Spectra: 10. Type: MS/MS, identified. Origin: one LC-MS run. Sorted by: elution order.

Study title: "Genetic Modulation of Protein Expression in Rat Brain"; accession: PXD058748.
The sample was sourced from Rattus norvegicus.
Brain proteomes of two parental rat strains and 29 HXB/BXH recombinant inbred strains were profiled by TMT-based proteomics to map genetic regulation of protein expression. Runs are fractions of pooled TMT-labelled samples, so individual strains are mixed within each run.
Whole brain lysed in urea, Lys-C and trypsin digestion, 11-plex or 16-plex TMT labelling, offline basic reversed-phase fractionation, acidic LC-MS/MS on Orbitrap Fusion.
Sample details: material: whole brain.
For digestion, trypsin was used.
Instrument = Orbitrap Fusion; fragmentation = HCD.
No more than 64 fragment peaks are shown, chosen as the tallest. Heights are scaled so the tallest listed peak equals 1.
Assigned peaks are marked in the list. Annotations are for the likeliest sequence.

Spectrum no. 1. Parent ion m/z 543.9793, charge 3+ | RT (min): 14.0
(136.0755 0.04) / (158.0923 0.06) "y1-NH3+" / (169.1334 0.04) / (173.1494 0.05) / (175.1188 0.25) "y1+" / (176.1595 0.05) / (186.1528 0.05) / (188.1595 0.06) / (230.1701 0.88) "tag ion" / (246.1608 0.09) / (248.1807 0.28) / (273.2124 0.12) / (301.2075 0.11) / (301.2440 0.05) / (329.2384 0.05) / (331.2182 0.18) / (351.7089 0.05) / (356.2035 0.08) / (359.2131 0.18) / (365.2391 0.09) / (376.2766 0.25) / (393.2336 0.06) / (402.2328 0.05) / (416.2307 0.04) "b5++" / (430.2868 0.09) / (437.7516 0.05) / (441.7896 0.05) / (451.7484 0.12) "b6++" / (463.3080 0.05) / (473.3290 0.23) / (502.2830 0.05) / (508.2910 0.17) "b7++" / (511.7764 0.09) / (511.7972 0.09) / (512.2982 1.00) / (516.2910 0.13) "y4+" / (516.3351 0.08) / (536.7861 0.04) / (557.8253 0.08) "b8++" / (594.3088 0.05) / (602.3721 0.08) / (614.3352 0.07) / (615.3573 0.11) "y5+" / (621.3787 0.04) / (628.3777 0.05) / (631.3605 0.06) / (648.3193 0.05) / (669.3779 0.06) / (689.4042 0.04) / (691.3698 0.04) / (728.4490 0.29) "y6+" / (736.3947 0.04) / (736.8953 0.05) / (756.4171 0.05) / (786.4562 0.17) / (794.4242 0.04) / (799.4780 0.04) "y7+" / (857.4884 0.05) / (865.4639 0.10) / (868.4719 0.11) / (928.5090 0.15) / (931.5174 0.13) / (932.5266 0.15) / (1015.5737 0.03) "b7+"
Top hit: [TMT6plex]-RESQTALVVNQR [fairly high]

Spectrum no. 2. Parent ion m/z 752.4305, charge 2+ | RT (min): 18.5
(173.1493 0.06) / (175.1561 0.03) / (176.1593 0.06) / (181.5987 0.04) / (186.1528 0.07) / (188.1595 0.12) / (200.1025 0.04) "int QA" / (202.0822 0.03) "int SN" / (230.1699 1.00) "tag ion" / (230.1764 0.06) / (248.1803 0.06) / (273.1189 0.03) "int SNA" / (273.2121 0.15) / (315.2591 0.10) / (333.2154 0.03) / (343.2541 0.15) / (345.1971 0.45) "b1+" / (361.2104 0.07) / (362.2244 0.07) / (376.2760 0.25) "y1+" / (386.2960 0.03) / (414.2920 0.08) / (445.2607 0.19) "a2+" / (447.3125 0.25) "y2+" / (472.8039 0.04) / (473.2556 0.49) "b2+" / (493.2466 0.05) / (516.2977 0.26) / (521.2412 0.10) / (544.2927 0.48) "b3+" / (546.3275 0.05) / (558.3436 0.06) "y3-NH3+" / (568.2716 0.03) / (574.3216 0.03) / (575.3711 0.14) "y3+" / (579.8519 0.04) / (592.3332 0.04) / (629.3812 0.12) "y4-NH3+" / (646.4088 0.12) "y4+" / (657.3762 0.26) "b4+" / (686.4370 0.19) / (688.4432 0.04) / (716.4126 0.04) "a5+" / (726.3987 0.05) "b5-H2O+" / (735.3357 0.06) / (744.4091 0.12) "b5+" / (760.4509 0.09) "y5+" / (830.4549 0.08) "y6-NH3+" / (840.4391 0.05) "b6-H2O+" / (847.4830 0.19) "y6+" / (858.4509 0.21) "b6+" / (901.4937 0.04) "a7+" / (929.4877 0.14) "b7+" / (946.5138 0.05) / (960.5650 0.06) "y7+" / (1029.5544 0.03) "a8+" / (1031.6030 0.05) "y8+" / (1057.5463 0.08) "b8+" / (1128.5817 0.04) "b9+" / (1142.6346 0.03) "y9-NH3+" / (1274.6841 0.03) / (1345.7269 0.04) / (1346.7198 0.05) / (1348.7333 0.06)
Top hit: [TMT6plex]-DQALSNAQAK[TMT6plex] [high]

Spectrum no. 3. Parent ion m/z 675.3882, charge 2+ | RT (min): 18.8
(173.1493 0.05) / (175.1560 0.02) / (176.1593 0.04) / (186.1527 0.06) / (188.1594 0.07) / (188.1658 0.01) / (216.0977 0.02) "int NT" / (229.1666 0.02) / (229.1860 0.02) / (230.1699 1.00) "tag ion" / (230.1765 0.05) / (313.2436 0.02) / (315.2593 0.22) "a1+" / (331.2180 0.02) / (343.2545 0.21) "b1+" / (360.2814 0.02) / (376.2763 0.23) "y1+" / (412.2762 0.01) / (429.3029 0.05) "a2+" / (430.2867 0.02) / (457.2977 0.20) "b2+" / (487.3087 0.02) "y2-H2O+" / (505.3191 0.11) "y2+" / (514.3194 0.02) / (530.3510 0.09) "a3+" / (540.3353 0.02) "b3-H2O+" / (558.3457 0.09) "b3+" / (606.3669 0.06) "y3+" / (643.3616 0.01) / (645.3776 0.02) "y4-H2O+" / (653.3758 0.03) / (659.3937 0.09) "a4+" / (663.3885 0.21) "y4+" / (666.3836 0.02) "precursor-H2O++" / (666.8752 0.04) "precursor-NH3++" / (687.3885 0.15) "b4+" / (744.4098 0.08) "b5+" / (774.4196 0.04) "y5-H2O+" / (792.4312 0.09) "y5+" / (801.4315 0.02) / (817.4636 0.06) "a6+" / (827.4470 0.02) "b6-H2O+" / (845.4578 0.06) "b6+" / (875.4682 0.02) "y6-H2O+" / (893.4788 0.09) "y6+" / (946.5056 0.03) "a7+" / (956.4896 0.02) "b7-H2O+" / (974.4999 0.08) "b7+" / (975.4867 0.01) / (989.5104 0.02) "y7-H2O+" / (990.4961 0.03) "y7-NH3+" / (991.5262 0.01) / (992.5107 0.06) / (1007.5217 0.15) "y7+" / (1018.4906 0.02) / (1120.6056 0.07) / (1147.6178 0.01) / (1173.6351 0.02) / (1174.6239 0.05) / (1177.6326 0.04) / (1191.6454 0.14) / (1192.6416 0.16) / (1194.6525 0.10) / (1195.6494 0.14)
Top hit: [TMT6plex]-LNTEGTEK[TMT6plex] [high]

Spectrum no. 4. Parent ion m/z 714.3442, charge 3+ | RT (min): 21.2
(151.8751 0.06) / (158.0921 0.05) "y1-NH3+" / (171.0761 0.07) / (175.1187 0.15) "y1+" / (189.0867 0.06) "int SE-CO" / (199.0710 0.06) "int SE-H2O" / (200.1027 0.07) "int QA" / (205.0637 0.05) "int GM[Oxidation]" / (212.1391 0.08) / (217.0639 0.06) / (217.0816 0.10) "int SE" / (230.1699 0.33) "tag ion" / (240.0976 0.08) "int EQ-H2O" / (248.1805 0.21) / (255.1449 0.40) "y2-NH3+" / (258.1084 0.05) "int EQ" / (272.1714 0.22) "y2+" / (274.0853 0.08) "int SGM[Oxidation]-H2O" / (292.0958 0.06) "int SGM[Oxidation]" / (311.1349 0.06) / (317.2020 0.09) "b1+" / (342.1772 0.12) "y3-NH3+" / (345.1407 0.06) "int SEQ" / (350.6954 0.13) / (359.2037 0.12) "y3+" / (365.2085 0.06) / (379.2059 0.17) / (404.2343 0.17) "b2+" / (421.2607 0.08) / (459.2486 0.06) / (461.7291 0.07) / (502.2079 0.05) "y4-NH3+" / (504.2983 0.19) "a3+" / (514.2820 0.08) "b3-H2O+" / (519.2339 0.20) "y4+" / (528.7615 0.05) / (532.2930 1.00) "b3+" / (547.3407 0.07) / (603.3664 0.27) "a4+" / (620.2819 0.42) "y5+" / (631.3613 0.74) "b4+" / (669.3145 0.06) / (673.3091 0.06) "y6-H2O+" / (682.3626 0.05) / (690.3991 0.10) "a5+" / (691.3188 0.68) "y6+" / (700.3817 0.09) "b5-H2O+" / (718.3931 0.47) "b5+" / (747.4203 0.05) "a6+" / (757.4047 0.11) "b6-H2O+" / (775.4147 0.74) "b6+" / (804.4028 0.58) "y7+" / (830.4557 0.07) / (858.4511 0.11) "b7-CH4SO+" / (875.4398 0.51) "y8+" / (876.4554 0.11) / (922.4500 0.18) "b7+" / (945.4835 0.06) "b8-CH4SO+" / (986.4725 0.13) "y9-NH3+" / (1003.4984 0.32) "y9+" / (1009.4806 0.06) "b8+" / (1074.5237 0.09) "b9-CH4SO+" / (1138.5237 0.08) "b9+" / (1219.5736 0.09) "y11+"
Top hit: [TMT6plex]-SSQVSGM[Oxidation]SEQALATC[Carbamidomethyl]SPR [high]

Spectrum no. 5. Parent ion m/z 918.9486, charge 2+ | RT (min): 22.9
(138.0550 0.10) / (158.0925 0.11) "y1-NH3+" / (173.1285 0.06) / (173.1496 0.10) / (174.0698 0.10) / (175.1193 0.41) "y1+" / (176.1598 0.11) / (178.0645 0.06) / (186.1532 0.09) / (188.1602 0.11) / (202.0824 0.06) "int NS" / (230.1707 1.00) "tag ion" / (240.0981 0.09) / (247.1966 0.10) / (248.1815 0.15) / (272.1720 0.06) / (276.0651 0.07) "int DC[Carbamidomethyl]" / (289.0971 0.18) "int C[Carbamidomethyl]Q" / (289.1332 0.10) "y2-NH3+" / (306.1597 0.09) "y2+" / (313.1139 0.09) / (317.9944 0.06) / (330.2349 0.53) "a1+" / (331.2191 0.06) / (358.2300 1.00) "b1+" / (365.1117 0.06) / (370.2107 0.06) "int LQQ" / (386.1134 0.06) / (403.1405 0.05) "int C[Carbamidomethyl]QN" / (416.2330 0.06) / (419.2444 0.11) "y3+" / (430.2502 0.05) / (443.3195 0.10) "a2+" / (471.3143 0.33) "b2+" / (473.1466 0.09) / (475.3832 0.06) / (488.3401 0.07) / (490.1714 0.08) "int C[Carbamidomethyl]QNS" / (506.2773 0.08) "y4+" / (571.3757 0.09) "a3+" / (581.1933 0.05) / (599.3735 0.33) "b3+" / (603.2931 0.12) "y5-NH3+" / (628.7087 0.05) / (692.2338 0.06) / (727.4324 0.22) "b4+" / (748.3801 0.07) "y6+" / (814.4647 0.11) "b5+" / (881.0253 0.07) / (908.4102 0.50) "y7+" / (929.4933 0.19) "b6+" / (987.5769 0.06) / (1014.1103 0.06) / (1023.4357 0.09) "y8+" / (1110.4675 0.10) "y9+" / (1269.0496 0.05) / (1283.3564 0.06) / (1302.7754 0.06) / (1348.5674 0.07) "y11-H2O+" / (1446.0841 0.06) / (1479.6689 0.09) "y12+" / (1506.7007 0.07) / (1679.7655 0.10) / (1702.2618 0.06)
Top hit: [TMT6plex]-QLQQSDC[Carbamidomethyl]QNSLMR [high]

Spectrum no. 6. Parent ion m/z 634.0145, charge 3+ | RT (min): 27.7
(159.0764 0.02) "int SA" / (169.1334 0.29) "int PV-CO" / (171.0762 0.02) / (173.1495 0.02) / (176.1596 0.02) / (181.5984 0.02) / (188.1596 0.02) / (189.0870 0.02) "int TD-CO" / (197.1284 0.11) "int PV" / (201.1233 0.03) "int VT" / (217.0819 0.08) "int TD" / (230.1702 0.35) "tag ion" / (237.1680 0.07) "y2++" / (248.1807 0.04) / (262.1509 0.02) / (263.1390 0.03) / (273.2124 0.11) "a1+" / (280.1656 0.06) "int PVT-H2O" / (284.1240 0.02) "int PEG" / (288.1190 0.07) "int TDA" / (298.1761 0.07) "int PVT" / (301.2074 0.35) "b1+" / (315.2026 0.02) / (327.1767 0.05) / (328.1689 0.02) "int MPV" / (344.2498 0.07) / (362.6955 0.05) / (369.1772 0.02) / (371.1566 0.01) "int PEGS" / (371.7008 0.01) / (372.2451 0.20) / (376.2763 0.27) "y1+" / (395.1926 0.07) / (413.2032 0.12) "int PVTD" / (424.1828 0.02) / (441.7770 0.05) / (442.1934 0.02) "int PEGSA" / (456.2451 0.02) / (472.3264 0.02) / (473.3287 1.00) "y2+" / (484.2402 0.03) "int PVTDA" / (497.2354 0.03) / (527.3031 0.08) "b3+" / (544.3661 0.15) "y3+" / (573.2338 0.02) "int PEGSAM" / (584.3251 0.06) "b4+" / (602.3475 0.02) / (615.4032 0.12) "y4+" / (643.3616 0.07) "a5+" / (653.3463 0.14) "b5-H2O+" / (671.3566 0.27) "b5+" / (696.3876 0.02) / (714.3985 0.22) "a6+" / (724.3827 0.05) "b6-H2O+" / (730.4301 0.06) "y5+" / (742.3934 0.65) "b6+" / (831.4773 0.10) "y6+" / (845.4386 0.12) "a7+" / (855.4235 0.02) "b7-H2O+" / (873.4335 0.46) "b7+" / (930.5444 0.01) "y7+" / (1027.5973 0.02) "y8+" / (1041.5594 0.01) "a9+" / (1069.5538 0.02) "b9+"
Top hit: [TMT6plex]-APEGSAMPVTDAAPK[TMT6plex] [high]

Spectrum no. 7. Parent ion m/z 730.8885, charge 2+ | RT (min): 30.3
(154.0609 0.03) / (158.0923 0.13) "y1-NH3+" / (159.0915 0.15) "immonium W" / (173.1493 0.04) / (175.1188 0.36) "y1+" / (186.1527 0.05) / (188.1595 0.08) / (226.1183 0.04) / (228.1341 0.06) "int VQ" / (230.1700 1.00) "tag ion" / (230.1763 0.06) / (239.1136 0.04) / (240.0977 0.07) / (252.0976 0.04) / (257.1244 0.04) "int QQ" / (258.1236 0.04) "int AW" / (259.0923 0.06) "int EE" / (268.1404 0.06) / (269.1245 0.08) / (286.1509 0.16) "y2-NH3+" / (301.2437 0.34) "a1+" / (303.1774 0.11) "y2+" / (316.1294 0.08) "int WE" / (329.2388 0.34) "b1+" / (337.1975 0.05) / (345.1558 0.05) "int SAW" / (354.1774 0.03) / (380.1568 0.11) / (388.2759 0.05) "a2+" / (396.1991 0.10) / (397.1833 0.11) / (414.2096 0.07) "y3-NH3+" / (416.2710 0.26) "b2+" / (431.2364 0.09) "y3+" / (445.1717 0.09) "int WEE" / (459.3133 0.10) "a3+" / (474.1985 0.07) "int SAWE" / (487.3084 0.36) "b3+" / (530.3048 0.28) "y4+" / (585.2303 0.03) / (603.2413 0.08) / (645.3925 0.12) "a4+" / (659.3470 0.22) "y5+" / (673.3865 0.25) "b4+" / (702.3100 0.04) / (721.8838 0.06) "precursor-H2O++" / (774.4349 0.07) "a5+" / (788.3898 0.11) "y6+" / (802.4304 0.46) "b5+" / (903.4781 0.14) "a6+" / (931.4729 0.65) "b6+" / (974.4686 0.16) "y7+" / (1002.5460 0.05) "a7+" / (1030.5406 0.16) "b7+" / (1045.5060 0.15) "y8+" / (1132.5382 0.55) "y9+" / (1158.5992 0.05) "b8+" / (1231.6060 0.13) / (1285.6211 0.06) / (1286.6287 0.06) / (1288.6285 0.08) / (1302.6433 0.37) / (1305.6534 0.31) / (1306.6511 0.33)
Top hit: [TMT6plex]-VSAWEEVQQR [high]

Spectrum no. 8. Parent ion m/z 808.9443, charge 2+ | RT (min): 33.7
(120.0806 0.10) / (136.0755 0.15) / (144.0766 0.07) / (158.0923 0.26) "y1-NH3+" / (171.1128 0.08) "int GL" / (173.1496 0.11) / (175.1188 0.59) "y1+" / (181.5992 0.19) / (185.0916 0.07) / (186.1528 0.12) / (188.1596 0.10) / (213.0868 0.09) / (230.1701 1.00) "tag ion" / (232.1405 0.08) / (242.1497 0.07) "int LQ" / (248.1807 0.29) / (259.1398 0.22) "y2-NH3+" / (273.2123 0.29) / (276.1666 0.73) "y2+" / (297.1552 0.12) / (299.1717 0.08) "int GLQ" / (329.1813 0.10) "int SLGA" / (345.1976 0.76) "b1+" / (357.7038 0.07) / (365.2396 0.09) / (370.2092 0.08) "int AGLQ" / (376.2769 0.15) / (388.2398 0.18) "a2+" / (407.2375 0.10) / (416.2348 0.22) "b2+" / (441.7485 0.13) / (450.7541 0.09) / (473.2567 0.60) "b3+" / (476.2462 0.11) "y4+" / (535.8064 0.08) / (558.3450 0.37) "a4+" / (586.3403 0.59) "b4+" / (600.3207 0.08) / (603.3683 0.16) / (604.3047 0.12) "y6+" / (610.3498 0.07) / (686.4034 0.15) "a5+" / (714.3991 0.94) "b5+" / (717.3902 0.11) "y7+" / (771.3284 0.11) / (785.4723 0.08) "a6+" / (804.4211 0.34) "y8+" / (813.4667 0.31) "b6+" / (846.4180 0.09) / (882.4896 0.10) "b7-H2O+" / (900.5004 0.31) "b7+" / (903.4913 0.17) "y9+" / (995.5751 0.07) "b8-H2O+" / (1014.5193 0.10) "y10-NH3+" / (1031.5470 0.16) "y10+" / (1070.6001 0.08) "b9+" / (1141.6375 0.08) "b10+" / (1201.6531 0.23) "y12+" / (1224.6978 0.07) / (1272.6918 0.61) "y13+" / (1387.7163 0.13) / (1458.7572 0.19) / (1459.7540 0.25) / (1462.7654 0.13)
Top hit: [TMT6plex]-DAGLQVSLGAAETR [high]

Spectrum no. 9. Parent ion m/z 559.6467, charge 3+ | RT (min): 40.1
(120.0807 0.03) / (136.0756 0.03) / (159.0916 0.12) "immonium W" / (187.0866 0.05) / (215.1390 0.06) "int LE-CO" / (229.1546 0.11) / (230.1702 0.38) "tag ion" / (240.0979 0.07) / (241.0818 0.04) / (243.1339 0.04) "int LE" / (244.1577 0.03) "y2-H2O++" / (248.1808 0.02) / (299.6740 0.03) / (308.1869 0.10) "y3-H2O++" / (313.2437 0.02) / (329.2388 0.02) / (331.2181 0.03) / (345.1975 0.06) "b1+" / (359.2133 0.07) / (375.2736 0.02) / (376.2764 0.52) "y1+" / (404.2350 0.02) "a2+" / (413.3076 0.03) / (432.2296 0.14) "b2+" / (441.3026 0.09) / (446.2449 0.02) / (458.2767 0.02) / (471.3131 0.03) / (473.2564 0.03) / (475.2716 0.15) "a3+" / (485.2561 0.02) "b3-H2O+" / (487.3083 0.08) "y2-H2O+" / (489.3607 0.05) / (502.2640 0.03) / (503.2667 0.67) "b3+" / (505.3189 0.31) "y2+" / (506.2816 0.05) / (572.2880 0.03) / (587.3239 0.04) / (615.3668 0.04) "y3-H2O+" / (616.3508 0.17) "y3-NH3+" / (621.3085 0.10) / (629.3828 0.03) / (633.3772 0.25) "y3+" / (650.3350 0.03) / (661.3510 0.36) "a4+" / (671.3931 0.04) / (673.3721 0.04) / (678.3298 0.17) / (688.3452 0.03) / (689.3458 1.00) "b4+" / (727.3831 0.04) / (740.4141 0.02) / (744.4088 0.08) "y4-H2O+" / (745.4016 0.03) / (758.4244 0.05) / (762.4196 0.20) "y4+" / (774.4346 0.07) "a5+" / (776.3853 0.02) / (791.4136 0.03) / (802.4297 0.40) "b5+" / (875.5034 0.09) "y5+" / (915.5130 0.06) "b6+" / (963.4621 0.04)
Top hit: [TMT6plex]-DSAWILEQEK[TMT6plex] [high]

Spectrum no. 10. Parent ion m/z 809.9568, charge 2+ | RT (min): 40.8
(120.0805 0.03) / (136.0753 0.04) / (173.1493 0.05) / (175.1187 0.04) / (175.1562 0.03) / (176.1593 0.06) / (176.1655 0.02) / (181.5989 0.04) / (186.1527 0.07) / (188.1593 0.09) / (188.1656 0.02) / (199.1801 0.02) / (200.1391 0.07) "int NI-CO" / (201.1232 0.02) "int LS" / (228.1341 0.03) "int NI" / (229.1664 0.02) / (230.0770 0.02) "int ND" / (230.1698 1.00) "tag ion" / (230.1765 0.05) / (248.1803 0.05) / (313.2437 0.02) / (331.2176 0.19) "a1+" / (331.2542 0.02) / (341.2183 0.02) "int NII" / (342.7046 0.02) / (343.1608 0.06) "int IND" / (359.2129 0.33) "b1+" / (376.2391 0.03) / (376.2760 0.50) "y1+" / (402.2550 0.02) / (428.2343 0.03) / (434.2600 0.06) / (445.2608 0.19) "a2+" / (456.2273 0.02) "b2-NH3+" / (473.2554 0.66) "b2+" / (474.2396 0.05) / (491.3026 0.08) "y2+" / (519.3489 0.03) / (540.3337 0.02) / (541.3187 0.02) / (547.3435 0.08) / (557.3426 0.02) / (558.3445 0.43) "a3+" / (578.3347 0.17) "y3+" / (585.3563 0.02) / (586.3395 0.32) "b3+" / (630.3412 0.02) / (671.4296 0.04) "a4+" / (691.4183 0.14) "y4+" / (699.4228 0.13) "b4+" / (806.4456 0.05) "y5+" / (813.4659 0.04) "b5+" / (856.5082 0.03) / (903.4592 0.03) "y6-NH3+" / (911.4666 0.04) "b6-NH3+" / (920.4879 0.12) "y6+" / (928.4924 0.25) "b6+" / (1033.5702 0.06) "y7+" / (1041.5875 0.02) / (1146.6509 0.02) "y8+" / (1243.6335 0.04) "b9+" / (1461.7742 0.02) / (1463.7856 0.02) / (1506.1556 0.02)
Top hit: [TMT6plex]-ENIINDLSDK[TMT6plex] [high]